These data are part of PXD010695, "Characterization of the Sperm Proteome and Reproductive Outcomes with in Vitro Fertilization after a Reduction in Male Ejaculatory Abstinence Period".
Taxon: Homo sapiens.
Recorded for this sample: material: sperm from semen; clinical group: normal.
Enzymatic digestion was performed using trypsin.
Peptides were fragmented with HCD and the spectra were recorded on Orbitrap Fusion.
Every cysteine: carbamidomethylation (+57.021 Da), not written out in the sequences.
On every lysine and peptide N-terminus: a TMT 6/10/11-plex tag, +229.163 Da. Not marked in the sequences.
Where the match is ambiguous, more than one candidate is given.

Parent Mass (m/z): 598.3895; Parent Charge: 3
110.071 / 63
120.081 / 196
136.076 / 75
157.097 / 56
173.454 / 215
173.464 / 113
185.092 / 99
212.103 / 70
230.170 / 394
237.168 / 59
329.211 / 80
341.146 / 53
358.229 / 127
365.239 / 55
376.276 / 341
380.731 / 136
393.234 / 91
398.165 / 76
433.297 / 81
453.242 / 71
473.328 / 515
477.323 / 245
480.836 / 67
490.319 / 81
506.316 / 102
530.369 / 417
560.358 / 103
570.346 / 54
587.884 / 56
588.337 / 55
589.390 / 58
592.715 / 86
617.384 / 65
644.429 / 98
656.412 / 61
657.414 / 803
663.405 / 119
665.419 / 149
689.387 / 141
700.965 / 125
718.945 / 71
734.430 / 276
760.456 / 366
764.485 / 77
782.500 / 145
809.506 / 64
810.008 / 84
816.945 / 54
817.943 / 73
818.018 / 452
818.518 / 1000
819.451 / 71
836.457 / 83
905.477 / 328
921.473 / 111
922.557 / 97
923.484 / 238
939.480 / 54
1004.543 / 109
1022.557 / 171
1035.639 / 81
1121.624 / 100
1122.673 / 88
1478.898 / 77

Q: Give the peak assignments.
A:
y1 +K 376.28
y4++ +LNK 480.84
y5++ +V 530.37
y6++ +D 587.88
y7++ +L 644.43
y8++ +L 700.97
b1 +Y 393.23
b2 +L 506.32
b4 +LD 734.43
a1 365.24
prec-NH3+++ 592.72
immonium Y 136.08
whole tag 230.17

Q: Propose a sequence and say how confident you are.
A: {"YLLDVLNKK": 0.98}

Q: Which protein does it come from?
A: Gamma-tubulin complex component 3 (TUBGCP3, Q96CW5), residues 544 to 552.